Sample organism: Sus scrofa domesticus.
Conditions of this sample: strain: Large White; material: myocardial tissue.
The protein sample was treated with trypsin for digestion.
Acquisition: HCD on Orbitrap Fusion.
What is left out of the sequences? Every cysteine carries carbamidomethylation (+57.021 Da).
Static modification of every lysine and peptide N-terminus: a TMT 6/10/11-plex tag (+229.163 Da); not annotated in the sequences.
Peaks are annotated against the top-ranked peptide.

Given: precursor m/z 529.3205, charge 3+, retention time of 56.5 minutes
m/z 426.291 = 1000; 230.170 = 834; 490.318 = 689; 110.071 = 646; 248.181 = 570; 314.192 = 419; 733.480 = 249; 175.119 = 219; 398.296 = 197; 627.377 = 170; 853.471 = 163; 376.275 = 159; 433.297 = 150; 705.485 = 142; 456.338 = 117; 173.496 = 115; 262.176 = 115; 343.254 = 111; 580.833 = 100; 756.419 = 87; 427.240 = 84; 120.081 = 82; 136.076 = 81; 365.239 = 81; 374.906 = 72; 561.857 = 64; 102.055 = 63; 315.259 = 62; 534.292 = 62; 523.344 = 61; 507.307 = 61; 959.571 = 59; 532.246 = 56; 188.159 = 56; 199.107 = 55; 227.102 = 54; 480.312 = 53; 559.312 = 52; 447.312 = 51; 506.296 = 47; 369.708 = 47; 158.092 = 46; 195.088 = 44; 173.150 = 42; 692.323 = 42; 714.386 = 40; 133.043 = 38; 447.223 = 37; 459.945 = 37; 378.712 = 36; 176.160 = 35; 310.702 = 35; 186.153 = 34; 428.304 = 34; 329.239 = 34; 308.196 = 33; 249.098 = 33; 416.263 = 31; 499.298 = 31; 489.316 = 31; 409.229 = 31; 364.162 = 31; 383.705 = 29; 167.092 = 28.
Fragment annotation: 376.275 (y1 +K), 433.297 (y2 +G), 490.318 (y3 +G), 627.377 (y4 +H), 314.192 (y4^2), 756.419 (y5 +E), 378.712 (y5^2), 853.471 (y6 +P), 427.240 (y6^2), 580.833 (y9^2 +PPL), 426.291 (b2 +PV), 523.344 (b3 +P), 733.480 (b5 +PL), 959.571 (b7 +PE), 369.708 (y5-H2O^2), 398.296 (a2), 705.485 (a5), 167.092 (int HG-CO), 195.088 (int HG), 199.107 (int PE-CO), 227.102 (int PE), 308.196 (int PPL), 364.162 (int PEH), 534.292 (int PPLPE), 102.055 (immonium E), 110.071 (immonium H), 230.170 (tag ion)
ID: PVPPLPEHGGK, probability 99%
PTMs: only the fixed ones
Calculated monoisotopic mass: 1584.9394 Da
Precursor mass error: +0.2 ppm
Share of listed intensity explained: 68%
Cleavages seen: 8 of 10
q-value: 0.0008
Residues whose order the peaks leave open: P1-V2, P4-L5